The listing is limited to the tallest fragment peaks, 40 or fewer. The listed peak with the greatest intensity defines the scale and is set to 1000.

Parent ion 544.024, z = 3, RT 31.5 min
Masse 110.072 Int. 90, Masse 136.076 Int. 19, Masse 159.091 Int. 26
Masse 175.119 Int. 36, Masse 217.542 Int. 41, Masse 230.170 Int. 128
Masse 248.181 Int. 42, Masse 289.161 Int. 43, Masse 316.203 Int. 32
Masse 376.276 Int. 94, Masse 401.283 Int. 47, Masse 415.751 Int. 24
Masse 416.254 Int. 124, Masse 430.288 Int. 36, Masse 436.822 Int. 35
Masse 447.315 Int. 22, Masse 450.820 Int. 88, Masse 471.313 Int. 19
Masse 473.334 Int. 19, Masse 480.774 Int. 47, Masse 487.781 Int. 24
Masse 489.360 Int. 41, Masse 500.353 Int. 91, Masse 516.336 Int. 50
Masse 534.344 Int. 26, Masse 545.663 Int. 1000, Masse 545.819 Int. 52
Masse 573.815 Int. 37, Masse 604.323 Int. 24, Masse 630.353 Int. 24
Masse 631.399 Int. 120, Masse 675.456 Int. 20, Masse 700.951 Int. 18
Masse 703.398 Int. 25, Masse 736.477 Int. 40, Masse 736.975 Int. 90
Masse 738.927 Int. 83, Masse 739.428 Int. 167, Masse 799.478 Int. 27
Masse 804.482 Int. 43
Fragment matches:
  376.276 y1
  489.360 y2
  230.170 cleaved tag
Candidate: (tmt)-SGK(tmt)PAELLK(tmt)
Certainty: 90%
Mods: a TMT 6/10/11-plex tag on the N-terminus, a TMT 6/10/11-plex tag on K3 and a TMT 6/10/11-plex tag on K9 | Formula: C66[13C]12H135N14[15N]3O19 | Calculated mass: 1629.0434 Da | Cleavages seen: 2 of 8 | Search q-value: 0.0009 | From protein: Transketolase (Tkt, P50137) | Organism: Rattus norvegicus

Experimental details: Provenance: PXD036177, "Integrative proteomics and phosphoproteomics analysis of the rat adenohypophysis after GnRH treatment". The sample under study is from Rattus norvegicus. Experimental condition: material: adenohypophysis; multiplexed conditions: negative control and GnRH (gonadorelin) treated. The sample was digested using trypsin. Instrument: Q Exactive HF; fragmentation: HCD.